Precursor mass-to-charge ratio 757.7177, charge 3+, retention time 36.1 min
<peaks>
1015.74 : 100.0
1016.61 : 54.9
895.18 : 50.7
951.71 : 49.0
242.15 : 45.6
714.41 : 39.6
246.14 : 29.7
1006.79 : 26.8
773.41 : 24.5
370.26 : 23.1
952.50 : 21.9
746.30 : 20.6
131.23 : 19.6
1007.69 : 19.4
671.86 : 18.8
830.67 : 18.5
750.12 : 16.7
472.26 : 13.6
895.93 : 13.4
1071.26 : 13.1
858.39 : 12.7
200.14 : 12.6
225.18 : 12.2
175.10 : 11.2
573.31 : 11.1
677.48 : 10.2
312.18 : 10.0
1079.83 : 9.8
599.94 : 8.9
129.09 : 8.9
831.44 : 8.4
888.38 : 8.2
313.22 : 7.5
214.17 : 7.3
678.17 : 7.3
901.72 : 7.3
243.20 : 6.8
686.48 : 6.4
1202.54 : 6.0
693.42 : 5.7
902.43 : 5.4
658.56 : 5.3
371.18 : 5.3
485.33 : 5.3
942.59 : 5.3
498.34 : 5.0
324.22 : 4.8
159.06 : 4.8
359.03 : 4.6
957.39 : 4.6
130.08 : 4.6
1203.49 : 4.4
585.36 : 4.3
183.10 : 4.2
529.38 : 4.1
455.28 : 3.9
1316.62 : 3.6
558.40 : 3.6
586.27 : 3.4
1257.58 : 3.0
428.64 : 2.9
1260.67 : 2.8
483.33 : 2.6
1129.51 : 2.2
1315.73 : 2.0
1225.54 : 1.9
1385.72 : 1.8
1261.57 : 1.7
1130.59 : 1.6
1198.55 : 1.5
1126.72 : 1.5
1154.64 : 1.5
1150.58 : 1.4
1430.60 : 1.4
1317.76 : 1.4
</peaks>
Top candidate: IQQIEKDRGEWDSLTPEAR, 0.99
Mods: none
Calculated mass: 2270.1291 Da
Precursor mass error: +0.9 ppm
Backbone bonds with an ion: 13 of 18
Source protein: Ubiquitin conjugation factor E4 A (UBE4A, Q14139)
Residues: 811-829
Order taken from the database: K6-R8, G9-W11, P16-E17
Assigned peaks: 159.06 imm. W | 175.10 y1 | 214.17 a2 | 225.18 b2-NH3 | 242.15 b2 | 246.14 y2 | 370.26 b3 | 371.18 b3 M+1 | 472.26 y4 | 483.33 b4 | 573.31 y5 | 677.48 y17+++ | 686.48 y6 | 750.12 b12++ | 773.41 y7 | 830.67 y14++ | 888.38 y8 | 895.18 y15++ | 942.59 y16-H2O++ | 951.71 y16++ | 1015.74 y17++ | 1079.83 y18++ | 1260.67 y11 | 1261.57 y11 M+1

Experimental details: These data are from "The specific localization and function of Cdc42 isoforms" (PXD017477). In terms of species, the sample is from Homo sapiens. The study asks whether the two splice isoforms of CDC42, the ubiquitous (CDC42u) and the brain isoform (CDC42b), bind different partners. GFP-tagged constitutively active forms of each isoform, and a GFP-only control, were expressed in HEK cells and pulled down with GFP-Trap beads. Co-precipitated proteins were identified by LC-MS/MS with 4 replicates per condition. Peptides were generated by digestion with trypsin. Mass spectrometer Orbitrap Fusion, fragmentation HCD. Fragment tolerance: 0.5 m/z.